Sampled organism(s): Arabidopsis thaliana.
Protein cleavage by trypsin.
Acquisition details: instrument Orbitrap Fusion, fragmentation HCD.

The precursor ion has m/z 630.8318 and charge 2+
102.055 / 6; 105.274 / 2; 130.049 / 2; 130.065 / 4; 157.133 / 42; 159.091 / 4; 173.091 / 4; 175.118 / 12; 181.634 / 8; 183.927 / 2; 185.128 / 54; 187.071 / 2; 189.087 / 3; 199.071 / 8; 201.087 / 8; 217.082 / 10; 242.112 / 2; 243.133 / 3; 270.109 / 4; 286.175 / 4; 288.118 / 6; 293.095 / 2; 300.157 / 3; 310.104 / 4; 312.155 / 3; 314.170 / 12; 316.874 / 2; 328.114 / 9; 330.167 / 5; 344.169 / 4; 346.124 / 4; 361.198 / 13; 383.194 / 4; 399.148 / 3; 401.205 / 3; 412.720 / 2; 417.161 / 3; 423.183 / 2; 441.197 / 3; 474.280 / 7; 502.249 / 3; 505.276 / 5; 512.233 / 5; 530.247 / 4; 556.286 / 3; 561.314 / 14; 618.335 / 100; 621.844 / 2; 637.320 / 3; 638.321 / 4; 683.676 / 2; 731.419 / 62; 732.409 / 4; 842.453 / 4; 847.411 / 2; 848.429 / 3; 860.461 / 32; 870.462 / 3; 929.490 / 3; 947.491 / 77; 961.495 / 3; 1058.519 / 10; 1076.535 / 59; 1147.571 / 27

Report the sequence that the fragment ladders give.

Precursor at m/z 630.8318 and 2+, hence neutral mass 1259.649 Da.

y ions, from the C-terminus, starting at water plus a proton (19.018):
y1 175.118: +156.100 = R
y2 361.198: +186.080 = W
y3 474.280: +113.082 = L/I
y4 561.314: +87.034 = S
y5 618.335: +57.021 = G
y6 731.419: +113.084 = L/I
y7 860.461: +129.042 = E
y8 947.491: +87.030 = S
y9 1076.535: +129.044 = E
y10 1147.571: +71.036 = A
Interval from the last y ion to the full peptide (MH+): 113.09 = L/I

From a start of one proton (1.007), the b ions read from the N-terminal end:
b2 185.128: +184.121 = perhaps A + L/I (order unknown)
b3 314.170: +129.042 = E
b4 401.205: +87.035 = S
b5 530.247: +129.042 = E

Result: LAESELGSLWR, 1259.651 Da (calculated). Telling L from I takes more than these masses.

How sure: almost certain
Peaks accounted for:
imm(E): 102.055
a2: 157.133
imm(W): 159.091
internal AE-CO: 173.091
y1: 175.118
b2: 185.128
internal ES-CO: 189.087
internal ES-H2O: 199.071
internal AE: 201.087
internal ES: 217.082
internal EL: 243.133
internal AES-H2O: 270.109
a3: 286.175
internal AES: 288.118
internal ELG: 300.157
internal SEL-H2O: 312.155
b3: 314.170
internal ESE-H2O: 328.114
internal SEL: 330.167
y2-NH3: 344.169
internal ESE: 346.124
y2: 361.198
b4-H2O: 383.194
b4: 401.205
internal AESE: 417.161
y3: 474.280
a5: 502.249
b5-H2O: 512.233
b5: 530.247
y4: 561.314
y5: 618.335
y6: 731.419
y7-H2O: 842.453
y7: 860.461
y8-H2O: 929.490
y8: 947.491
y9-H2O: 1058.519
y9: 1076.535
y10: 1147.571